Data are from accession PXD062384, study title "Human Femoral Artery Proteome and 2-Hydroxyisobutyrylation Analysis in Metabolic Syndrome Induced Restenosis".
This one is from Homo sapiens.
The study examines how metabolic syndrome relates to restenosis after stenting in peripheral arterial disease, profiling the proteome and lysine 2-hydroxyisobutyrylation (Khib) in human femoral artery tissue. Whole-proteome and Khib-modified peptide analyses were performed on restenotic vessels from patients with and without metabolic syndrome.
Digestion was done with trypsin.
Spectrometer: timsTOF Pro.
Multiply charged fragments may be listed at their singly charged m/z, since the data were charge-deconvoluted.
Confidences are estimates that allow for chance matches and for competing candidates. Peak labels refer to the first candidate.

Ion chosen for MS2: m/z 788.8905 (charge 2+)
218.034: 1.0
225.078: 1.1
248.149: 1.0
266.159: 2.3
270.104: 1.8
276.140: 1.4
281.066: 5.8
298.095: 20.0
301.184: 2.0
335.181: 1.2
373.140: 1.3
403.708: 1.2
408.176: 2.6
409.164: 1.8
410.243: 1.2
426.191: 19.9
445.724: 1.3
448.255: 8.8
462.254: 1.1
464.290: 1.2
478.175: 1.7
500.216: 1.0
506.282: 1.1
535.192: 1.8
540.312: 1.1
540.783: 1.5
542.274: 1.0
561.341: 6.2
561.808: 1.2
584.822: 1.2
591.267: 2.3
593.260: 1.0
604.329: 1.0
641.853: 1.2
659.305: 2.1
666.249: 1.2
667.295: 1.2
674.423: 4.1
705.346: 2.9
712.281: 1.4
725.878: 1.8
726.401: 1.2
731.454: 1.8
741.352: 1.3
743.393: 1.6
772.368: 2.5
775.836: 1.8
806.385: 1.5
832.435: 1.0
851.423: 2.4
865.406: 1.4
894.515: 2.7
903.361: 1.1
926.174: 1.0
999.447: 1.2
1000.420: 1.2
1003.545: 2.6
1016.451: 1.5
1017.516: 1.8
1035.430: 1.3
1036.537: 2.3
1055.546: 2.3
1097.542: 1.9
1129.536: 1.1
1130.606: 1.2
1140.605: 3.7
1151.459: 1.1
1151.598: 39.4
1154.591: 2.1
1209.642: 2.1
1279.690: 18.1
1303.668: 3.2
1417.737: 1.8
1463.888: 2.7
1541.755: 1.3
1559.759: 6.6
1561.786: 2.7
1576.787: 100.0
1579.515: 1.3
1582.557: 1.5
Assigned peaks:
y3 +GPK	301.184
y4 +F	448.255
y5 +L	561.341
y6 +I	674.423
y7 +G	731.454
y8 +Y	894.515
y10 +PC[Carbamidomethyl]	1151.598
y11 +K	1279.690
b2 +C[Carbamidomethyl]H	298.095
b3 +K	426.191
b7	903.361
b8 +I	1016.451
b9 +L	1129.536
b3-18	408.176
b3-17	409.164
b5-17	666.249
b8-17(2+)	500.216
a2	270.104
prec	1576.787
int PC[Carbamidomethyl]YG	478.175
Best match: C[Carbamidomethyl]HKPC[Carbamidomethyl]YGILFGPK - very strong
Mods: carbamidomethylation on C1 and carbamidomethylation on C5 | Precursor mass error: -1.6 ppm | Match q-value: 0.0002 | Cleavage: one end was not made by the enzyme